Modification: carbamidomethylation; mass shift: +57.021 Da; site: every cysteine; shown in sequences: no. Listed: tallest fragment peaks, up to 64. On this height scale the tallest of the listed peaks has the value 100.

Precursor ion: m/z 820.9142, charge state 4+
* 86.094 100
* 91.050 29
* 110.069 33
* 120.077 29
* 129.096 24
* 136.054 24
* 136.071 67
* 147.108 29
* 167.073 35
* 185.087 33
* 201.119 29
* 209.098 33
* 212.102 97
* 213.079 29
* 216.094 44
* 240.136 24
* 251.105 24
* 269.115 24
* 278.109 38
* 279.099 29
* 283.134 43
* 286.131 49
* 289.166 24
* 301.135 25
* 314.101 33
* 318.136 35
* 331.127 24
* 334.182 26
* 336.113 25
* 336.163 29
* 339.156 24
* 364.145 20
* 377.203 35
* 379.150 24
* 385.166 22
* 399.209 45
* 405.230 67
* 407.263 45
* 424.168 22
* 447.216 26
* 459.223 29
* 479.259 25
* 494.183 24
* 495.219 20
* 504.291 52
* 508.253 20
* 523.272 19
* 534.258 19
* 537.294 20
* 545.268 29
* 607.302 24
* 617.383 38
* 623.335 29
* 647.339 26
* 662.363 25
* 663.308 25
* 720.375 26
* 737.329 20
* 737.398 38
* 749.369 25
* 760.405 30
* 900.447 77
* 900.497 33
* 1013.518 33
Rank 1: ETPNATWPVHAVITNSTYDGLLYNTDFIK (0.60)
Matched peaks:
- y3, 407.263
- y5, 623.335
- y6, 737.398
- y7, 900.447
- y8, 1013.518
- y4-H2O, 504.291
- b5-H2O, 495.219
- int. YNTD, 494.183
- imm(L/I), 86.094
- imm(H), 110.069

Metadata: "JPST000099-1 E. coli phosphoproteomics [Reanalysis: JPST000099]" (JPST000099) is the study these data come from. Origin (species): Escherichia coli. Sample conditions: extract: phosphopeptide enrichment. Proteolytic enzyme: trypsin. Data acquired on TripleTOF 5600.